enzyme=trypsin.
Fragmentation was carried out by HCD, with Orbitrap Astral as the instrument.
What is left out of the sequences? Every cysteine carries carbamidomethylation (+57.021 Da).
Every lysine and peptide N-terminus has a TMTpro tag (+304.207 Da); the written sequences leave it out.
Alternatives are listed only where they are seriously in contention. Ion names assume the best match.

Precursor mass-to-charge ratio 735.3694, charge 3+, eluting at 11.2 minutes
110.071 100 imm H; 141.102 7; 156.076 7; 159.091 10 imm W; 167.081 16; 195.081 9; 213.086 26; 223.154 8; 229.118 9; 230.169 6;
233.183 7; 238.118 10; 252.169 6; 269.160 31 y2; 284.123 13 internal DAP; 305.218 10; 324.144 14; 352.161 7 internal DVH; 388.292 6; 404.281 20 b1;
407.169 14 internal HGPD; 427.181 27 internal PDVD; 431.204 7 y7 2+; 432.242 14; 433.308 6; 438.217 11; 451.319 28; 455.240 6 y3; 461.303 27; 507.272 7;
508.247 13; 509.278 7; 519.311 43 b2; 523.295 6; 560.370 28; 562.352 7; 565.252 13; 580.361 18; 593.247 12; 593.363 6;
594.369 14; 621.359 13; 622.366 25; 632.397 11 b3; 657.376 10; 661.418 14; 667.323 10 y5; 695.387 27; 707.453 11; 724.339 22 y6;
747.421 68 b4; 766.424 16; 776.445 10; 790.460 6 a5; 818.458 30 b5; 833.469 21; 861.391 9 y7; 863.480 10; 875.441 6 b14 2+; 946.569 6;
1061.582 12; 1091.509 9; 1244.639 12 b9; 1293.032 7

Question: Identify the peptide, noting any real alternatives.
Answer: VDIDAPDVDVHGPDWHL
Confidence in the match: near certain
Other contenders: none found